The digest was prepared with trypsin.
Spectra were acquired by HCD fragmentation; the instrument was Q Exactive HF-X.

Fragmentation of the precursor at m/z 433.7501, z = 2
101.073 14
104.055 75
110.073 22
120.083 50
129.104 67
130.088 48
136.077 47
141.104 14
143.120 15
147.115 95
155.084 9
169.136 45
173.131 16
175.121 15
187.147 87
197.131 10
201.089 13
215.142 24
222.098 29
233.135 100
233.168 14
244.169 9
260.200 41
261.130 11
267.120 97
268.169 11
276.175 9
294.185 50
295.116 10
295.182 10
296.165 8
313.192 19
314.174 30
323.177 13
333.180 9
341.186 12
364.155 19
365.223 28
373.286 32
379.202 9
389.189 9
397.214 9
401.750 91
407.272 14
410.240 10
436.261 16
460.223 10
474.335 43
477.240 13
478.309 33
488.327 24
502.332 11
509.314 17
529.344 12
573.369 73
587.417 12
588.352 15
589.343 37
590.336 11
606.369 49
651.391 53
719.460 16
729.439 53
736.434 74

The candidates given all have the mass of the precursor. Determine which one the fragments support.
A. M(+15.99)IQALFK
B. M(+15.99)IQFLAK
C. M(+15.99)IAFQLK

It is A, M(+15.99)IQALFK.

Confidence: almost certain
Peak assignments:
| m/z | ion |
|---|---|
| 101.073 | immonium Q |
| 104.055 | immonium M |
| 120.083 | immonium F |
| 129.104 | y1-H2O |
| 130.088 | y1-NH3 |
| 147.115 | y1 |
| 197.131 | b2-CH4SO |
| 233.135 | a2 |
| 261.130 | b2 |
| 276.175 | y2-H2O |
| 294.185 | y2 |
| 313.192 | internal IQA |
| 389.189 | b3 |
| 401.750 | precursor-CH4SO 2+ |
| 407.272 | y3 |
| 478.309 | y4 |
| 509.314 | b5-CH4SO |
| 589.343 | y5-NH3 |
| 606.369 | y5 |
| 719.460 | y6 |
Probably co-isolated: MYAELLK (2+), giving y2 260.200, b2 295.116, y3 373.286, y4 502.332, y5 573.369, y6 736.434